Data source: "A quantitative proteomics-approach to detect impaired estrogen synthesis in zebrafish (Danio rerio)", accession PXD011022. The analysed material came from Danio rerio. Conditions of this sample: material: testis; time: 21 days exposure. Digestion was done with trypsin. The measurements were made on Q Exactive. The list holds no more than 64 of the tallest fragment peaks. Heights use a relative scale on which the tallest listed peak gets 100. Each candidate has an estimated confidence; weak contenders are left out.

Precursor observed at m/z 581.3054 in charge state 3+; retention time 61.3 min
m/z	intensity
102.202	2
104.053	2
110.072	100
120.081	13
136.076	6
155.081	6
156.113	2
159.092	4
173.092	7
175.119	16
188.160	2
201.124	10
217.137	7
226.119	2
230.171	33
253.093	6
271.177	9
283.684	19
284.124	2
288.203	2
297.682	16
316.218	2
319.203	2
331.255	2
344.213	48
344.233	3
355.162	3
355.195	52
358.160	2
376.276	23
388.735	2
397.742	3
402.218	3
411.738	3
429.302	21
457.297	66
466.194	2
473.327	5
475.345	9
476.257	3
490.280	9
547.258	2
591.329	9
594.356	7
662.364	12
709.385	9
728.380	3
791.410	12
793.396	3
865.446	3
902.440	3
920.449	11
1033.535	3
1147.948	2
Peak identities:
| m/z | ion |
|---|---|
| 175.119 | y1 |
| 288.203 | y2 |
| 490.280 | y4 |
| 591.329 | y5 |
| 662.364 | y6 |
| 791.410 | y7 |
| 920.449 | y8 |
| 1033.535 | y9 |
| 344.213 | b1 |
| 457.297 | b2 |
| 594.356 | b3 |
| 297.682 | b3(2+) |
| 709.385 | b4 |
| 355.195 | b4(2+) |
| 411.738 | b5(2+) |
| 476.257 | b6(2+) |
| 271.177 | y2-NH3 |
| 402.218 | y3-NH3 |
| 902.440 | y8-H2O |
| 316.218 | a1 |
| 429.302 | a2 |
| 155.081 | int. AT-H2O |
| 173.092 | int. AT |
| 253.093 | int. HD |
| 358.160 | int. DLE |
| 104.053 | imm. M |
| 110.072 | imm. H |
| 230.171 | cleaved tag |
Proposed peptides:
* [+229.1629]-NLHDLEEATAMIR (99%)
Modified residues: a TMT 6/10/11-plex tag on the N-terminus
Molecular formula: C71[13C]4H125N20[15N]O24S
Theoretical neutral mass: 1740.9032 Da
Intensity explained: 78%
Protein's organism: Danio rerio
Precursor neutral mass: 1740.894 Da